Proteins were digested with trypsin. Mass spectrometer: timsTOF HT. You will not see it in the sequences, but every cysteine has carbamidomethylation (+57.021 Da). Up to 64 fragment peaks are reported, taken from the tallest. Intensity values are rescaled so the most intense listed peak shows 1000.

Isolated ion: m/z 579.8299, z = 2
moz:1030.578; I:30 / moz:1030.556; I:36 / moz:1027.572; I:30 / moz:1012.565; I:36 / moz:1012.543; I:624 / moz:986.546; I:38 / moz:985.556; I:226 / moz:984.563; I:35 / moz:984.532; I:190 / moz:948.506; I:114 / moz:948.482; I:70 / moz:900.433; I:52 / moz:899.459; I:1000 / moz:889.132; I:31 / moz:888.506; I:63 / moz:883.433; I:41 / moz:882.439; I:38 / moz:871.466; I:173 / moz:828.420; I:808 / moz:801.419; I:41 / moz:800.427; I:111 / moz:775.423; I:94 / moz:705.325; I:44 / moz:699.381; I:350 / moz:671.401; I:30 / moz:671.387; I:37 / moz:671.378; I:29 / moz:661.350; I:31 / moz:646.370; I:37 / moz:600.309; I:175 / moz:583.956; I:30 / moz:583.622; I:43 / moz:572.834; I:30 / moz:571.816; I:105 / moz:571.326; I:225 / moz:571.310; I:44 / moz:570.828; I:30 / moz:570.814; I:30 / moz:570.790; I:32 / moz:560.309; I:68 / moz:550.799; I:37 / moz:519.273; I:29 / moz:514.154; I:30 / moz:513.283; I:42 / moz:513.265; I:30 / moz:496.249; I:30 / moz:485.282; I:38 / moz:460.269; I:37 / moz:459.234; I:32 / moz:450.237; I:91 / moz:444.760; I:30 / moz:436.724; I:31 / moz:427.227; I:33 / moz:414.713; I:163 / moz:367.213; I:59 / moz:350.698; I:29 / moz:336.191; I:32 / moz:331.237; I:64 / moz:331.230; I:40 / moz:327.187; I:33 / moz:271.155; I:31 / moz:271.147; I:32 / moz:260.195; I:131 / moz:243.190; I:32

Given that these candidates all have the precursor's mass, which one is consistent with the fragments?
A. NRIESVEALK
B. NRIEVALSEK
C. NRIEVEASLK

Choose A, NRIESVEALK.

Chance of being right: 99%
Fragment matches:
- 260.195: y2
- 271.155: b2
- 331.237: y3
- 367.213: b3-NH3
- 414.713: b7++
- 444.760: y8++
- 450.237: b8++
- 460.269: y4
- 485.282: a4
- 496.249: b4-NH3
- 513.283: b4
- 570.828: precursor-H2O++
- 571.310: precursor-NH3++
- 600.309: b5
- 646.370: y6
- 671.387: a6
- 699.381: b6
- 775.423: y7
- 800.427: a7
- 828.420: b7
- 871.466: y8-NH3
- 882.439: b8-NH3
- 888.506: y8
- 899.459: b8
- 1012.543: b9
- 1027.572: y9-NH3